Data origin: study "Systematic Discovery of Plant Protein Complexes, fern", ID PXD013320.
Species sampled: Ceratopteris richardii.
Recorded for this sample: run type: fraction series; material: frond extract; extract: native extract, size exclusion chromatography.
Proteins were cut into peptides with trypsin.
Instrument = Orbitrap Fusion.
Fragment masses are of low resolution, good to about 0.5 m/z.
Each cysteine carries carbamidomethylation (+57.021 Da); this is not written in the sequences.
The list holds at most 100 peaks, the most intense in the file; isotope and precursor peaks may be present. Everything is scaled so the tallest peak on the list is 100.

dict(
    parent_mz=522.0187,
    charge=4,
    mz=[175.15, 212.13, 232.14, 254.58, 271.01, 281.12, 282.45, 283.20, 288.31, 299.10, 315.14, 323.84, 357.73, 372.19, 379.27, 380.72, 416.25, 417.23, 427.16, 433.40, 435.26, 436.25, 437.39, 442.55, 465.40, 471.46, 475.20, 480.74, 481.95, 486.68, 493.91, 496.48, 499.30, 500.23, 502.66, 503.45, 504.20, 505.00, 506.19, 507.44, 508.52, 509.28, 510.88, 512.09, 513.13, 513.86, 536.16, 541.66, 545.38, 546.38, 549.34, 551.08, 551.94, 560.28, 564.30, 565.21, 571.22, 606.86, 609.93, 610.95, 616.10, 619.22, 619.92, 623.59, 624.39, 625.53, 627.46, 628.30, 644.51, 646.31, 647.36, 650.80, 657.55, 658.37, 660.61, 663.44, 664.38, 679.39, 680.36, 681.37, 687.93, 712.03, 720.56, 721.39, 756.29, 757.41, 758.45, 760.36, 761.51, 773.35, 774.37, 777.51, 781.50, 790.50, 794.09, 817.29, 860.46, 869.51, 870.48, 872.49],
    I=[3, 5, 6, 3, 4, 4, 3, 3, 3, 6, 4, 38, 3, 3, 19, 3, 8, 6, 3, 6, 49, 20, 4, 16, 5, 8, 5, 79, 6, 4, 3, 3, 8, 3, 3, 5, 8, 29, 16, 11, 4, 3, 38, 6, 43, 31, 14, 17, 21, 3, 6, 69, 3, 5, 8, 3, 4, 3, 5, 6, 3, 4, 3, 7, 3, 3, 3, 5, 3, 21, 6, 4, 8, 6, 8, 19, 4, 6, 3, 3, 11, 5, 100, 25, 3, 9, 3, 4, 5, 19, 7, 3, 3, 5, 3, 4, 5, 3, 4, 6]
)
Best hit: HGIAQGFGVHHALNPNPYR
Confidence: near certain, 99%
Runners-up: nothing close
Mods: none | Intensity explained: 50% | Backbone bonds with an ion: 10 of 18 | Order not shown by the fragments: H1-A4, G8-H10, H11-L13, P17-Y18
Peak assignments:
y1 175.15
y5²⁺ 323.84
b4 379.27
y3 435.26
y3 iso1 436.25
b14³⁺ 480.74
b5 507.44
b5 iso1 508.52
b15³⁺ 513.13
y9²⁺ 541.66
y4 549.34
b16³⁺ 551.08
b6 564.30
b6 iso1 565.21
y5 646.31
y5 iso1 647.36
b13²⁺ 663.44
y12²⁺ 687.93
b14²⁺ 720.56